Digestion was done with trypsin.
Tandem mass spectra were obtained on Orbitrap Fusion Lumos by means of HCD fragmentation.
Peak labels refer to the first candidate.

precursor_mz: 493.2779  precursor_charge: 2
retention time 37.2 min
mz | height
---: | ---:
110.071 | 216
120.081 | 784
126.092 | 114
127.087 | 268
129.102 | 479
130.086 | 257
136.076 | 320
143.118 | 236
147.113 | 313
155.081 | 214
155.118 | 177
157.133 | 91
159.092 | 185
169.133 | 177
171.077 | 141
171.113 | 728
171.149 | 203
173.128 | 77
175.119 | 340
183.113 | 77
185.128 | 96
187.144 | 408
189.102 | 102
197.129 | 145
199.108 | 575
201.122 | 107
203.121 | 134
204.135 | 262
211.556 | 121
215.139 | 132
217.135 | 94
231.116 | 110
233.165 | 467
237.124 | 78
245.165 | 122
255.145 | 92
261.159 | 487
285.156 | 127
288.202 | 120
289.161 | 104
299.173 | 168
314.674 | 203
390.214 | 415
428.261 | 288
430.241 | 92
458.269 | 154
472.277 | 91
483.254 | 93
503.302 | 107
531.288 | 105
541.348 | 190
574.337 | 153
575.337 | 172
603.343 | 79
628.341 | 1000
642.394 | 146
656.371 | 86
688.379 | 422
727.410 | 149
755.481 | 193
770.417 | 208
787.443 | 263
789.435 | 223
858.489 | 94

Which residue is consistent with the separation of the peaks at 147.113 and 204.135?
Spacing 57.022 -> glycine (G), residue mass 57.021.

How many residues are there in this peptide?
It contains 9 residues.

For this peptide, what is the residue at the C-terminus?
Lysine (K).

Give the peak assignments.
y1	147.113
y2	204.135
y3	390.214
y4	503.302
y5	574.337
y6	688.379
y7	787.443
y8	858.489
b2	199.108
b5	483.254
y1-18	129.102
y1-17	130.086
y7-17	770.417
a2	171.113
int AVN	285.156
int NAL	299.173
immonium W	159.092

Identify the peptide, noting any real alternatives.
(+26)-TAVNALWGK - fairly confident

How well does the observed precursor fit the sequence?
The deviation from the calculated m/z of 493.2769 is +2.0 ppm.

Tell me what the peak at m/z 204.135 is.
You are looking at y2 at m/z 204.135, which corresponds to the last 2 residues (GK), charge 1+.

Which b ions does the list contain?
b2 and b5.